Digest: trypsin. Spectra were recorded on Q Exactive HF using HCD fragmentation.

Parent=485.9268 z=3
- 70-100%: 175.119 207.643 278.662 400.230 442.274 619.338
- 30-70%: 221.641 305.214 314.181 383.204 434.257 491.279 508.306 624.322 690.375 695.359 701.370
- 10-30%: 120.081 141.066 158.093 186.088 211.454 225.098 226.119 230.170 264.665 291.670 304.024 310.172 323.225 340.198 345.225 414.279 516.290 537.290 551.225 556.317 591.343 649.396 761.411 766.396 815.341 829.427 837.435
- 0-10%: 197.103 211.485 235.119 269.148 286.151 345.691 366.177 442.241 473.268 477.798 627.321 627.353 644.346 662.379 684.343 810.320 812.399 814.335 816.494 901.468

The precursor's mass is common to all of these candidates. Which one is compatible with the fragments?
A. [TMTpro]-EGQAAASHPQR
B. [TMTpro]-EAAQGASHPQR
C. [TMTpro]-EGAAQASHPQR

A: [TMTpro]-EGQAAASHPQR.

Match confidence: 0.99
Peak labels:
  400.23 y3
  175.12 y1
  619.34 b3
  434.26 b1
  491.28 b2
  695.36 y6
  690.38 b4
  383.20 y3-NH3
  305.21 whole tag
  624.32 y5
  158.09 y1-NH3
  226.12 internal-PQ
  766.40 y7
  186.09 internal-GQ
  591.34 a3
  537.29 y4
  837.44 y8
  225.10 internal-SH
  761.41 b5
  662.38 a4
  286.15 y2-NH3
  235.12 internal-HP
  473.27 b2-H2O
  269.15 y4++
  901.47 b7-H2O
  197.10 internal-SH-CO